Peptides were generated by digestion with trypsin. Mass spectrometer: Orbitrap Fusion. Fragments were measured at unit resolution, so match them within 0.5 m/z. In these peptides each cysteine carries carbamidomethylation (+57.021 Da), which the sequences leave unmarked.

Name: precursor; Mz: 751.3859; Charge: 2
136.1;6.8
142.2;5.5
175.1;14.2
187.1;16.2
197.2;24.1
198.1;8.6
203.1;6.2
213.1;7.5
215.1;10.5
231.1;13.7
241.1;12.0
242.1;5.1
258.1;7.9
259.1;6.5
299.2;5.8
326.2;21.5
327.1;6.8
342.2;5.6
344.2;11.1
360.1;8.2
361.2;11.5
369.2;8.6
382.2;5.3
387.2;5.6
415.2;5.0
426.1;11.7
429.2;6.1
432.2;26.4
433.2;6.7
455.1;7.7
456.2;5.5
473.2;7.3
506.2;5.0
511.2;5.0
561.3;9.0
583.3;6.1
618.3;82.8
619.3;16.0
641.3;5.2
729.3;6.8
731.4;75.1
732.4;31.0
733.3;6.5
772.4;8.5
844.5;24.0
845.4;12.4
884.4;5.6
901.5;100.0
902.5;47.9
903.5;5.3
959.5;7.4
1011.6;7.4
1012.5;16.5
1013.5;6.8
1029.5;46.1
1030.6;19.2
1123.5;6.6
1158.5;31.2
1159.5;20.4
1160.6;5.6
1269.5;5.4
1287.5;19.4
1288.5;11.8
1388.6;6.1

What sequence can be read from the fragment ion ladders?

The precursor at m/z 751.3859 with charge 2+ has a neutral mass of 1500.757 Da.

The y series goes from the C-terminus, and its starting value is water plus a proton (19.018):
y1 175.1: +156.1 = R
y2 361.2: +186.1 = W
y3 432.2: +71.0 = A
y4 561.3: +129.1 = E
y5 618.3: +57.0 = G
y6 731.4: +113.1 = L/I
y7 844.5: +113.1 = L/I
y8 901.5: +57.0 = G
y9 1029.5: +128.0 = K/Q
y10 1158.5: +129.0 = E
y11 1287.5: +129.0 = E
y12 1388.6: +101.1 = T
MH+ - last y ion: 113.2 = L/I

Take a proton (1.007) as the start and read the b series from the N-terminus:
b2 215.1: +214.1 = a gap that could be D + V, or L/I + T
b3 344.2: +129.1 = E
b4 473.2: +129.0 = E

Answer: the peptide is LTEEQGLLGEAWR, with calculated mass 1500.757 Da. Note that the steps do not separate L from I or K from Q.

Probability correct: 99%
What each peak is:
m/z 175.1: y1
m/z 187.1: a2
m/z 197.2: b2-H2O
m/z 215.1: b2
m/z 326.2: b3-H2O
m/z 344.2: b3
m/z 361.2: y2
m/z 415.2: y3-NH3
m/z 432.2: y3
m/z 433.2: y3 iso1
m/z 455.1: b4-H2O
m/z 473.2: b4
m/z 506.2: y9-H2O^2
m/z 561.3: y4
m/z 583.3: b5-H2O
m/z 618.3: y5
m/z 619.3: y5 iso1
m/z 641.3: b6-NH3
m/z 731.4: y6
m/z 732.4: y6 iso1
m/z 844.5: y7
m/z 845.4: y7 iso1
m/z 901.5: y8
m/z 902.5: y8 iso1
m/z 1011.6: y9-H2O
m/z 1012.5: y9-NH3
m/z 1013.5: y9-NH3 iso1
m/z 1029.5: y9
m/z 1030.6: y9 iso1
m/z 1123.5: b11-H2O
m/z 1158.5: y10
m/z 1159.5: y10 iso1
m/z 1287.5: y11
m/z 1288.5: y11 iso1
m/z 1388.6: y12